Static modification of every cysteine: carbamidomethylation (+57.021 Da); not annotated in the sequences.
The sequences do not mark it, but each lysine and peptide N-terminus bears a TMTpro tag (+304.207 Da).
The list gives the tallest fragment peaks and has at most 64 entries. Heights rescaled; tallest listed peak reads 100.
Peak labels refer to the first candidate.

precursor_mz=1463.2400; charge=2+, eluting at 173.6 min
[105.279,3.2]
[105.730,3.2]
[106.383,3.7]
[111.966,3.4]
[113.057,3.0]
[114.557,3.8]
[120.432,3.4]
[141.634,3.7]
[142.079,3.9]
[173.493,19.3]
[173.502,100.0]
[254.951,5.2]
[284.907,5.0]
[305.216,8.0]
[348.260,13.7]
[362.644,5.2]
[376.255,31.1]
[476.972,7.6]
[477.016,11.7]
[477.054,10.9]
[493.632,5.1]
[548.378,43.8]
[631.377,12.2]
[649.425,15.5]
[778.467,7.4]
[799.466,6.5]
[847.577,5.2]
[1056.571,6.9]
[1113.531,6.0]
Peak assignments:
m/z 305.216: intact tag
m/z 348.260: a1
m/z 376.255: b1
m/z 548.378: y2
m/z 631.377: b4
m/z 649.425: y3
m/z 778.467: y4
m/z 799.466: b6
m/z 1056.571: y6
Best hit: APGTPAPVQEENDSTAFMETPK
Chance of being right: 90%
Modified residues: only the fixed ones | Bonds covered: 7 of 21 | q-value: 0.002 | Precursor neutral mass: 2924.465 Da | Stretches of unproven order: P2-T4, P5-A6, P7-A16, F17-M18, P21-K22

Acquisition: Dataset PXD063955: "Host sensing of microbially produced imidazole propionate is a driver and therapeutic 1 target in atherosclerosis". Species: Mus musculus. The study tests whether the microbial metabolite imidazole propionate (ImP) drives atherosclerosis through the imidazoline-1 receptor in myeloid cells. Mouse bone marrow-derived macrophages and embryonic fibroblasts were treated in vitro with or without ImP (10 µM), with or without the receptor antagonist AGN192403, for 3 h, then analysed by proteomics and phosphoproteomics. Protease: trypsin. Which instrument and fragmentation? Orbitrap Fusion and HCD.